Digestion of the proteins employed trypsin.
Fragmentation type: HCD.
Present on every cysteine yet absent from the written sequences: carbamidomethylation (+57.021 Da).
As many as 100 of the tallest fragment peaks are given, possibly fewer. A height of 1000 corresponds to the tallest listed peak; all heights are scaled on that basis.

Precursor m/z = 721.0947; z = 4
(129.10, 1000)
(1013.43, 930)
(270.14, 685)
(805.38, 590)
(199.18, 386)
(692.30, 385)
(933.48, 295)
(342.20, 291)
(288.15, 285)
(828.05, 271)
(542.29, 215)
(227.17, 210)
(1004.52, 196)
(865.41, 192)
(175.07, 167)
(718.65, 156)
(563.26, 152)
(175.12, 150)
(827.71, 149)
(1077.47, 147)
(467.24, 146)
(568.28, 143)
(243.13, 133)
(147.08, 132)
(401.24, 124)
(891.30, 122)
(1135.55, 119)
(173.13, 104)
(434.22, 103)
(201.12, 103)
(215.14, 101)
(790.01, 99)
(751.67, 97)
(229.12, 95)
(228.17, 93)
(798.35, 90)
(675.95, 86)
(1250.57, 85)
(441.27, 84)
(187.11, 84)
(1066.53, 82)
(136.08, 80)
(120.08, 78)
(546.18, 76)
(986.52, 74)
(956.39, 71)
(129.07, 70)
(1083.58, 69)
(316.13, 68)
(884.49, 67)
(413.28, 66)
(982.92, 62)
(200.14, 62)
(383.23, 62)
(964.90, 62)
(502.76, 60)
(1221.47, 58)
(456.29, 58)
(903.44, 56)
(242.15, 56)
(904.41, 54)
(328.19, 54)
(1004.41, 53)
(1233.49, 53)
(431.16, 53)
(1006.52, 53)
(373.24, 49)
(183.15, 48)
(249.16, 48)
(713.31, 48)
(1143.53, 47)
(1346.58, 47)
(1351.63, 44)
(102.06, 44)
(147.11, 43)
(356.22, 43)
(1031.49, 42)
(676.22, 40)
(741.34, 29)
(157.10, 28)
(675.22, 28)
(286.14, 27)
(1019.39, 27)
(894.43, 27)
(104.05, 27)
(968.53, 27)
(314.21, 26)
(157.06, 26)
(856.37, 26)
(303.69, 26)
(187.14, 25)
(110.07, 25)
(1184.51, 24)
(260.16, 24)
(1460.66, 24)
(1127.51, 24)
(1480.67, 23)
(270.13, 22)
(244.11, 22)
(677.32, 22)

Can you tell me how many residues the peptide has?
Number of residues: 24.

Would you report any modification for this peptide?
Yes, the peptide bears oxidation on M16.

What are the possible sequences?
{"SSILLDVKPWDDETDM[Oxidation]SKLEECVR": 0.99}

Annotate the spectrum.
102.06  imm. E
104.05  imm. M
147.08  a2
157.06  b2-H2O
173.13  int. SI-CO
175.07  b2
175.12  y1
199.18  int. IL-CO
201.12  int. SI
215.14  int. LE-CO
227.17  int. IL
228.17  int. VK
229.12  int. LD
243.13  int. LE
260.16  a3
270.14  b3-H2O
288.15  b3
314.21  int. SIL
328.19  int. LDV
342.20  int. LLD
373.24  a4
383.23  b4-H2O
401.24  b4
434.22  y3
441.27  int. LLDV
467.24  y7(2+)
546.18  int. WDDE
563.26  y4
675.95  y16(3+)
692.30  y5
718.65  y17(3+)
751.67  y18(3+)
790.01  y19(3+)
805.38  y6
827.71  y20(3+)
828.05  y20(3+) 13C
865.41  y21(3+)
933.48  y7
956.39  y15-NH3(2+)
964.90  y15(2+)
1004.41  y16-H2O(2+)
1013.43  y16(2+)
1077.47  y17(2+)
1184.51  y19(2+)

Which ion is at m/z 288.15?
m/z 288.15: b3, the first 3 residues (SSI), charge 1+.